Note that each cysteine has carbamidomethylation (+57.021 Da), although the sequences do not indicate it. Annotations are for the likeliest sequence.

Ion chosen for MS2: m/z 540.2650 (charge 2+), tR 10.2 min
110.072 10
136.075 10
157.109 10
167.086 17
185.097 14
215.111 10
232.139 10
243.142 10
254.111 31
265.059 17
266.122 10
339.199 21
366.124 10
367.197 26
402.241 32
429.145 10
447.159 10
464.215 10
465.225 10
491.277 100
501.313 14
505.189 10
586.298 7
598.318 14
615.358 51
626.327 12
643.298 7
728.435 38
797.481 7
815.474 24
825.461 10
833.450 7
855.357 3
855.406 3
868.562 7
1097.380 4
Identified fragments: 491.277 parent-H3PO4++; 615.358 y(6)+; 728.435 y(7)+; 402.241 y(4)+; 254.111 b(3)-H3PO4+; 367.197 b(4)-H3PO4+; 815.474 y(8)+; 265.059 b(2)+; 501.313 y(5)+; 157.109 y(1)-H2O+; 215.111 y(2)-NH3+; 232.139 y(2)+; 447.159 b(4)-H2O+
Possible identities:
1) S[Phospho]PSINVGLGR (prob. 99%)
Mods: phosphorylation on S1 | Matched intensity: 62% | Bond coverage: 6 of 9 | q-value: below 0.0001 | Precursor neutral mass: 1078.515 Da

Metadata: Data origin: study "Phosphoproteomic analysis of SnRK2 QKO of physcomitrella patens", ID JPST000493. The sample: organism: Physcomitrella patens. Protein cleavage by trypsin. Measured on TripleTOF 5600.